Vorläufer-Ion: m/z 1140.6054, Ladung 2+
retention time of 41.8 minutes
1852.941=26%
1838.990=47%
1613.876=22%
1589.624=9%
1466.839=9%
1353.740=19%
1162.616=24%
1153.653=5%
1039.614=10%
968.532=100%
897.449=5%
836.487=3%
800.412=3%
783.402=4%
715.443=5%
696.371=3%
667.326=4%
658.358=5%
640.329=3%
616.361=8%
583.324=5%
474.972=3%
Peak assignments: 616.361 is y6 | 715.443 is y7 | 1039.614 is y10 | 1153.653 is y11 | 1353.740 is y13 | 1466.839 is y14 | 1613.876 is y15 | 1838.990 is y18 | 968.532 is y19++ | 667.326 is b7 | 583.324 is int. PPGAFI
Candidate peptides:
1. VNMPPGAFIAENPQVVALLDGK	0.90
Modified residues: none
Calculated monoisotopic mass: 2279.1984 Da
Precursor error: -0.9 ppm
Intensity explained: 73%
Precursor neutral mass: 2279.196 Da
Residues whose order the peaks leave open: V1-M3, P5-A7, A10-E11, P13-V15, A17-K22

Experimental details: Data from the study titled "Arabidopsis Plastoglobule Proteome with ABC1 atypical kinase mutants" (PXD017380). Species sampled: Arabidopsis thaliana. Protein digestion was performed with trypsin. Instrument = Q Exactive.